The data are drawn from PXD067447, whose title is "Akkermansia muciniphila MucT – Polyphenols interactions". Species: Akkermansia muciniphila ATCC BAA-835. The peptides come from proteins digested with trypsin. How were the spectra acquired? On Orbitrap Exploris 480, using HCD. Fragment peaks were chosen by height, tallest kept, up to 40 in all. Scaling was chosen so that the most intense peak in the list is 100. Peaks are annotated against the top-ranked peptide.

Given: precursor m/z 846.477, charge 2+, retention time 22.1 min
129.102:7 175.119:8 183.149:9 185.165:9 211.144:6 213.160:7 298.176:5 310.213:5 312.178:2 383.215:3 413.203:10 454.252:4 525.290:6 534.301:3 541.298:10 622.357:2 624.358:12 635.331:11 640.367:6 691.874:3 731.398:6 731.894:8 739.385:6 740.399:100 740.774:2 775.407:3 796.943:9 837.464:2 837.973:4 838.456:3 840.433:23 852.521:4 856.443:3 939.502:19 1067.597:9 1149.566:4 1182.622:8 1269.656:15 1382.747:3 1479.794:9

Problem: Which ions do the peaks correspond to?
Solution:
y14²⁺: 740.399
y8: 840.433
y9: 939.502
y12: 1269.656
y6: 624.358
y12²⁺: 635.331
internal PISD: 413.203
internal PISDK: 541.298
y14: 1479.794
y10: 1067.597
internal LP-CO: 183.149
a2: 185.165
y15²⁺: 796.943
y14-NH3²⁺: 731.894
y11: 1182.622
y1: 175.119
b2: 213.160
y14-H2O²⁺: 731.398
y5: 525.290
internal PISDKV: 640.367
y7: 739.385
internal LP: 211.144
b3: 310.213
internal PIS: 298.176
prec-H2O²⁺ 13C: 837.973
b8: 852.521
y4: 454.252
y13: 1382.747
y13²⁺: 691.874
y3: 383.215
y10²⁺: 534.301
y2: 312.178
prec-H2O²⁺: 837.464

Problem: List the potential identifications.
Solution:
1. VLPISDKVTDVAAAHR (almost certain, 99%)

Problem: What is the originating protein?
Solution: Threonine--tRNA ligase (thrS, B2UMJ4), residues 533 to 548.

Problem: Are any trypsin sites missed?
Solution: It contains 1, located after K7.

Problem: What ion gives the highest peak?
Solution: What appears at m/z 740.399 is y14²⁺, namely the last 14 residues (PISDKVTDVAAAHR), charge 2+.